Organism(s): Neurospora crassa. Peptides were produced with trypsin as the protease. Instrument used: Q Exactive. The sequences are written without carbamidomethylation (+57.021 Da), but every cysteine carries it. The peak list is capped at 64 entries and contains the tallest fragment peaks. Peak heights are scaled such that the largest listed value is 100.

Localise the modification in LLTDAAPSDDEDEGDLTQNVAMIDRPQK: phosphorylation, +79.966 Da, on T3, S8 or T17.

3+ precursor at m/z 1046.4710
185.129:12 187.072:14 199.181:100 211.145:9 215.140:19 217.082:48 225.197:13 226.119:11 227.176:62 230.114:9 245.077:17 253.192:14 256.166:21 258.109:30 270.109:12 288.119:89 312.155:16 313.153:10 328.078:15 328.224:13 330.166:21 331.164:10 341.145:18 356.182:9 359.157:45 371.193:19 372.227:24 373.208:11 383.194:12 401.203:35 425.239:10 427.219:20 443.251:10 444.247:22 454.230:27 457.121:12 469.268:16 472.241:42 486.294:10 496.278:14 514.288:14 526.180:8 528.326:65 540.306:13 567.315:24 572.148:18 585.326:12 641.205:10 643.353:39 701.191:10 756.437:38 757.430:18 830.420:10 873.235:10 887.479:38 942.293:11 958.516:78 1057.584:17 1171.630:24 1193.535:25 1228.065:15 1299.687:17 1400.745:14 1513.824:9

The site is S8, and the peptide is written LLTDAAPS[+79.9663]DDEDEGDLTQNVAMIDRPQK. Checked against b3 at 328.224, b5 at 514.288 and b6 at 585.326: S8 fits, no fit for T3. y12 at 1400.745 and y13 at 1513.824: consistent with S8, not with T17.

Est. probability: 95%
Ion assignments: 372.23 [y3] | 528.33 [y4] | 643.35 [y5] | 756.44 [y6] | 887.48 [y7] | 444.25 [y7 2+] | 958.52 [y8] | 1057.58 [y9] | 1171.63 [y10] | 1299.69 [y11] | 1400.75 [y12] | 1513.82 [y13] | 227.18 [b2] | 328.22 [b3] | 443.25 [b4] | 514.29 [b5] | 585.33 [b6] | 1228.07 [y22-H3PO4 2+] | 425.24 [b4-H2O] | 496.28 [b5-H2O] | 567.32 [b6-H2O] | 199.18 [a2] | 486.29 [a5] | 187.07 [int DA] | 215.14 [int LT] | 217.08 [int TD] | 226.12 [int PQ] | 230.11 [int TQ] | 245.08 [int DE] | 258.11 [int DAA] | 270.11 [int TDA-H2O] | 288.12 [int TDA] | 312.16 [int LTD-H2O] | 330.17 [int LTD] | 359.16 [int TDAA] | 401.20 [int LTDA]